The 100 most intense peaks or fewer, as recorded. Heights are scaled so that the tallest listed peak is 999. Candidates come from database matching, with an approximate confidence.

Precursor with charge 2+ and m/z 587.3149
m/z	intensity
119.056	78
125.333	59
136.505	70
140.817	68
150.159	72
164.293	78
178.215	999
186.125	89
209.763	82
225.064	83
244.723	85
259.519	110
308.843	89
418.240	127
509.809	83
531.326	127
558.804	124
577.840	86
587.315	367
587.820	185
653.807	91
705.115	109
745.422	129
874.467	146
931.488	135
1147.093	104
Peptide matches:
1. K(+114.04)GEDVLGSVR 0.99
PTMs: a diglycine remnant of ubiquitin on K1 | Chemical formula: C48H84N16O18 | Backbone bonds with an ion: 5 of 9 | From protein: Methionine--tRNA ligase, cytoplasmic (MARS1, P56192) | Location: 109-118 | Organism: Homo sapiens | Neutral mass: 1172.615 Da | Order not fixed by the main ion series: D4-V5, G7-R10
Ion assignments: 418.240 [y4]; 531.326 [y5]; 745.422 [y7]; 874.467 [y8]; 931.488 [y9]; 587.315 [parent(2+)]; 587.820 [parent(2+) iso1]

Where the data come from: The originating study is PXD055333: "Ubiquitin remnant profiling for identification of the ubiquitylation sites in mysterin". The material is from Homo sapiens. The sample: strain: HEK293T; material: cells; extract: K-ε-GG ubiquitin remnant peptide enrichment. Peptides were produced with trypsin as the protease. Note that the data were acquired on Orbitrap Fusion Lumos with HCD fragmentation.